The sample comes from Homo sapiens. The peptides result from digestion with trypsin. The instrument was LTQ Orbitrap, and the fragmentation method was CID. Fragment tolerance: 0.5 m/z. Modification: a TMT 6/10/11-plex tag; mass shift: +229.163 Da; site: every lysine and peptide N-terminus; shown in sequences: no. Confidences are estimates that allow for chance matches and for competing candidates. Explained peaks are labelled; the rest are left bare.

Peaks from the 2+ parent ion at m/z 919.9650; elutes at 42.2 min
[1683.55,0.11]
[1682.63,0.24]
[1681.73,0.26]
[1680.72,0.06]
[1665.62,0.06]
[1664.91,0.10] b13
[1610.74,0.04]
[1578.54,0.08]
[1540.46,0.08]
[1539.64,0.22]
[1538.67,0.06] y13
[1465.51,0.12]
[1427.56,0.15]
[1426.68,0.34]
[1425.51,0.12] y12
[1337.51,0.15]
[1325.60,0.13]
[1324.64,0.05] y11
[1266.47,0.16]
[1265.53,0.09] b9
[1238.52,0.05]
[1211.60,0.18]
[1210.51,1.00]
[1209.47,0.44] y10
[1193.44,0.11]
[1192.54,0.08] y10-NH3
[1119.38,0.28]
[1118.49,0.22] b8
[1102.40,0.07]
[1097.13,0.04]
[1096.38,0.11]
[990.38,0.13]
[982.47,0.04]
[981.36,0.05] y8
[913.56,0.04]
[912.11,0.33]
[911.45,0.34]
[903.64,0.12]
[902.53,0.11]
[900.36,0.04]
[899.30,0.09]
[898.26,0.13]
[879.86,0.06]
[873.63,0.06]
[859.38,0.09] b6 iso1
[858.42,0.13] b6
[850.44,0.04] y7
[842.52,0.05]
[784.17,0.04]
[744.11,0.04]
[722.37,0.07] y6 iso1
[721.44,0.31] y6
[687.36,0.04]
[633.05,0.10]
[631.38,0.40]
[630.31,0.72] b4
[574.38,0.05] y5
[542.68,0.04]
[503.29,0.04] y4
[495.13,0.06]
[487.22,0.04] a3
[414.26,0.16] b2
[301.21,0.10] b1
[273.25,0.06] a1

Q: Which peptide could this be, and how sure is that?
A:
* ALTDNNMEFAQISR (prob. 0.99)

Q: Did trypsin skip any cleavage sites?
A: None present.

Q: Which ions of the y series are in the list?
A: y4, y5, y6, y7, y8, y10, y11, y12 and y13.

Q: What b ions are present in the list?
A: b1, b2, b4, b6, b8, b9 and b13.